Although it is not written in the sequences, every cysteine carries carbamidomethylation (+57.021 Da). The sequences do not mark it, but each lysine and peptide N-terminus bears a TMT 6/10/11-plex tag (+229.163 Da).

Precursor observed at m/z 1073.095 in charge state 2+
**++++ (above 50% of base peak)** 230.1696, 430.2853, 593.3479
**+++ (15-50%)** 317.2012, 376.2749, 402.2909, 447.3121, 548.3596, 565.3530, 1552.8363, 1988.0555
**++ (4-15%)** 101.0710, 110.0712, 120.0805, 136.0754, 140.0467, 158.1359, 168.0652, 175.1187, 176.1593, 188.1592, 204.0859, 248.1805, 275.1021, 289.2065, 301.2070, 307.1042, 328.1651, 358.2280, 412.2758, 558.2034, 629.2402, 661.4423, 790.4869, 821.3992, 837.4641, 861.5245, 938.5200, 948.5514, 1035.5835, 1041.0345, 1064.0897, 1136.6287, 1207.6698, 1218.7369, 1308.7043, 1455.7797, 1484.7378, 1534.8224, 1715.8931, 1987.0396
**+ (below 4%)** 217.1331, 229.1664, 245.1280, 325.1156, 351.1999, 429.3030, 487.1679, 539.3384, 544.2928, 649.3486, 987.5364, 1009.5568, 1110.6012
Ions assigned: {"376.2749": "y1", "447.3121": "y2", "548.3596": "y3", "661.4423": "y4", "790.4869": "y5", "861.5245": "y6", "948.5514": "y7", "1035.5835": "y8", "1136.6287": "y9", "1207.6698": "y10", "1308.7043": "y11", "1455.7797": "y12", "1552.8363": "y13", "1715.8931": "y14", "317.2012": "b1", "430.2853": "b2", "593.3479": "b3", "837.4641": "b5", "938.5200": "b6", "1009.5568": "b7", "1110.6012": "b8", "1484.7378": "b12", "429.3030": "y2-H2O", "1534.8224": "y13-H2O", "412.2758": "b2-H2O", "289.2065": "a1", "402.2909": "a2", "565.3530": "a3", "1064.0897": "precursor-H2O 2+", "217.1331": "int PF-CO", "245.1280": "int PF", "120.0805": "imm F", "136.0754": "imm Y", "230.1696": "whole tag"}
Peptide: SLYPFTATSSAELTAK
Reliability: 0.99
Theoretical neutral mass: 2144.1771 Da
Intensity explained: 76%
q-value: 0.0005
Organism: Nematostella vectensis
Order not fixed by the main ion series: none

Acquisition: The sample was sourced from Nematostella vectensis. Conditions of this sample: material: decellularized mesoglea (extracellular matrix). Proteins were cut into peptides with trypsin. MS instrument: Q Exactive.